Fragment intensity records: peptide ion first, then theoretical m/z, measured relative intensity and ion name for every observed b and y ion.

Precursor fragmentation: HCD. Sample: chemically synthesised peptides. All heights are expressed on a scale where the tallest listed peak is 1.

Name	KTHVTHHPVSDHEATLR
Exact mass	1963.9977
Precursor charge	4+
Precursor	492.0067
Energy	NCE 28
Peak m/z;height;Ion
363.698;0.12;y6(2+)
375.537;0.19;b10(3+)
389.251;0.06;y3
421.225;0.62;b7(2+)
459.565;0.19;b12(3+)
460.288;0.25;y4
502.580;0.25;b13(3+)
533.606;0.06;y14(3+)
562.788;1.00;y10(2+)
579.292;0.31;y15(3+)
589.330;0.19;y5
612.975;0.38;y16(3+)
620.315;0.12;b11(2+)
631.318;0.06;y11(2+)
704.384;0.12;b6

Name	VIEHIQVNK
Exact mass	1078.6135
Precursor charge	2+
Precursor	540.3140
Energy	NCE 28
Peak m/z;height;Ion
147.113;0.40;y1
213.160;0.47;b2
261.156;0.32;y2
342.202;0.05;b3
360.224;0.13;y3
369.716;0.29;y6(2+)
434.238;0.51;y7(2+)
479.261;0.24;b4
488.283;0.25;y4
490.780;0.44;y8(2+)
592.345;0.24;b5
601.367;0.27;y5
720.404;0.36;b6
738.426;0.57;y6
819.472;0.28;b7
867.468;1.00;y7
933.515;0.21;b8
980.552;0.12;y8

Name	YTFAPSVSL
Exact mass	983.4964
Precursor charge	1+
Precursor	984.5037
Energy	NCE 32
Peak m/z;height;Ion
219.134;0.12;y2
265.118;0.16;b2
318.202;0.09;y3
405.234;0.04;y4
412.187;0.20;b3
483.224;0.22;b4
502.287;1.00;y5
573.324;0.15;y6
580.277;0.03;b5

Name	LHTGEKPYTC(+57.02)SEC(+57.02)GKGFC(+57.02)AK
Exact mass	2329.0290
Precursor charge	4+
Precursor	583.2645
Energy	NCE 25
Peak m/z;height;Ion
147.113;0.02;y1
251.150;0.45;b2
352.198;0.04;b3
463.740;0.01;b8(2+)
464.212;0.04;y8(2+)
538.262;0.02;b5
555.567;0.11;y14(3+)
572.250;0.02;y10(2+)
582.270;0.06;y5
598.265;0.02;y15(3+)
652.265;0.04;y11(2+)
660.287;0.12;y17(3+)
666.357;0.02;b6
693.969;1.00;y18(3+)
702.317;0.01;b12(2+)
702.789;0.07;y12(2+)
728.648;0.01;b19(3+)
739.656;0.02;y19(3+)
784.321;0.02;y13(2+)
832.847;0.10;y14(2+)

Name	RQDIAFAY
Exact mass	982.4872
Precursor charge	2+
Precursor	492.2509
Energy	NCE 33
Peak m/z;height;Ion
182.081;0.92;y1
253.118;0.29;y2
257.143;0.01;b4(2+)
285.167;0.02;b2
400.187;0.22;y3
513.278;0.22;b4
584.308;0.90;y5
731.383;1.00;b6
802.421;0.51;b7

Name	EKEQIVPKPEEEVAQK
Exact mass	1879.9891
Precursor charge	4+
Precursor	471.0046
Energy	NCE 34
Peak m/z;height;Ion
147.113;0.57;y1
258.145;0.33;b2
275.171;0.10;y2
314.669;0.02;b5(2+)
318.187;0.02;b8(3+)
346.208;0.35;y3
385.540;0.04;y10(3+)
387.187;0.07;b3
445.277;0.22;y4
465.232;0.38;y8(2+)
515.246;0.18;b4
525.303;0.02;b9(2+)
529.280;0.18;y9(2+)
574.320;0.11;y5
577.806;0.36;y10(2+)
627.340;0.07;y11(2+)
628.330;0.23;b5
703.362;0.09;y6
832.405;0.06;y7
929.457;1.00;y8
1057.552;0.03;y9

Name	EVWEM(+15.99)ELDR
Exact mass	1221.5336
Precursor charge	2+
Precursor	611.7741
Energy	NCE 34
Peak m/z;height;Ion
175.119;0.60;y1
229.118;0.20;b2
290.146;0.32;y2
340.158;0.02;y5(2+)
403.230;0.34;y3
415.198;0.03;b3
497.719;0.17;y7(2+)
532.273;0.52;y4
679.308;0.89;y5
808.351;1.00;y6
820.318;0.02;b6
994.430;0.68;y7

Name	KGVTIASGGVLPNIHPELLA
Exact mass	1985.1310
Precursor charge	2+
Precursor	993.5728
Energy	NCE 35
Peak m/z;height;Ion
186.124;0.22;b2
203.139;0.08;y2
285.192;0.60;b3
316.223;0.12;y3
386.240;0.43;b4
492.298;0.03;b11(2+)
499.324;0.57;b5
542.318;0.70;y5
570.361;0.38;b6
597.846;0.03;b13(2+)
654.388;0.07;b14(2+)
657.393;0.15;b7
679.377;0.47;y6
714.414;0.13;b8
722.917;0.27;b15(2+)
771.436;0.18;b9
792.461;0.08;y7
835.965;0.38;b17(2+)
870.504;0.62;b10
892.507;0.15;b18(2+)
949.049;0.10;b19(2+)
983.588;1.00;b11
1003.557;0.55;y9
1116.641;0.18;y10
1194.684;0.25;b13
1272.731;0.05;y12
1307.768;0.30;b14
1329.753;0.10;y13
1416.785;0.20;y14
1444.827;0.22;b15
1487.822;0.12;y15